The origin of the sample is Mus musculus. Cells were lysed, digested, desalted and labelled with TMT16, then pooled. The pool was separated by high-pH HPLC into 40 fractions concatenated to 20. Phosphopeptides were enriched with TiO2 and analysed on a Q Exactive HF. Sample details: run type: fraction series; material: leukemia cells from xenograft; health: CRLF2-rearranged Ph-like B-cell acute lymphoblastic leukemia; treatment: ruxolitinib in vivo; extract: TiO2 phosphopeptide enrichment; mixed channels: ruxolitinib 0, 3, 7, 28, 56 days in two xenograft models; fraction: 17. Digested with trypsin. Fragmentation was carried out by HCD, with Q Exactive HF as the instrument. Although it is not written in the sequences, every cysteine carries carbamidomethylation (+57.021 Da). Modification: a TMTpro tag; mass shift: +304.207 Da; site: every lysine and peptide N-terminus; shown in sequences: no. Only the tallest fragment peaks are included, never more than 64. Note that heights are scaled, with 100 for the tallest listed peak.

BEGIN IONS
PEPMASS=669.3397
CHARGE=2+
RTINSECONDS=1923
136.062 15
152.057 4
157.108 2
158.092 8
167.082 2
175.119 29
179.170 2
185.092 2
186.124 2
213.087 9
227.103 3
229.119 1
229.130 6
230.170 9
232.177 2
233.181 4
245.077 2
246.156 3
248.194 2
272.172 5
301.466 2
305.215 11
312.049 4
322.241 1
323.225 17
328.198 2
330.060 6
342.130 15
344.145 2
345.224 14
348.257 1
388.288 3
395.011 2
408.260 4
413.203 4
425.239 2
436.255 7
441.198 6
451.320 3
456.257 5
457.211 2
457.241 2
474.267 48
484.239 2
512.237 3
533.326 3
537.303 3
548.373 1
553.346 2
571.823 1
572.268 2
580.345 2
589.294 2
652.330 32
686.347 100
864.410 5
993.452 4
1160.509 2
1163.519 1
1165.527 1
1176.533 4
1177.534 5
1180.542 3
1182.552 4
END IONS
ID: MTDPDEVAR 99%
Mods: only the fixed ones
Chemical formula: C49[13C]7H93N13[15N]2O20S
Theoretical neutral mass: 1336.6618 Da
Precursor mass error: +2.3 ppm
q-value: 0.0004
Assignments: 157.108 [y(1)-18]; 158.092 [y(1)-17]; 175.119 [y(1)]; 185.092 [int DP-28]; 213.087 [int DP]; 229.119 [int EV]; 229.130 [y(2)-17]; 245.077 [int DE]; 246.156 [y(2)]; 305.215 [tag ion]; 328.198 [y(3)-17]; 342.130 [int PDE]; 344.145 [int DEV]; 345.224 [y(3)]; 408.260 [a(1)]; 436.255 [b(1)]; 441.198 [int PDEV]; 456.257 [y(4)-18]; 457.241 [y(4)-17]; 474.267 [y(4)]; 512.237 [int PDEVA]; 537.303 [b(2)]; 572.268 [y(5)-17]; 589.294 [y(5)]; 652.330 [b(3)]; 686.347 [y(6)]; 864.410 [b(5)]; 993.452 [b(6)]